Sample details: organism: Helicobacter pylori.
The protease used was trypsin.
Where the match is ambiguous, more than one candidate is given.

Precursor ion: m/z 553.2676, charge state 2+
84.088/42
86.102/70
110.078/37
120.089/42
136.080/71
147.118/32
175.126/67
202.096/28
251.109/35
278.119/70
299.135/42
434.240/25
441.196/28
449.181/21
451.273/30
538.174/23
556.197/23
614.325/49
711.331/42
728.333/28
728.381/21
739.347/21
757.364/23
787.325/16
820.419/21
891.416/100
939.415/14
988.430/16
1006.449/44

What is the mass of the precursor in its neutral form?
1104.521 Da [(m/z − 1.00728) × 2].

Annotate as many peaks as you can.
175.126 [y(1) +R], 451.273 [y(3) +YL], 614.325 [y(4) +Y], 728.381 [y(5) +N], 891.416 [y(6) +Y], 1006.449 [y(7) +D], 434.240 [y(3)-NH3], 711.331 [y(5)-NH3], 988.430 [y(7)-H2O], 556.197 [int(DYNY)]

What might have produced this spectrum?
VDYNYYLR
Reliability: 99%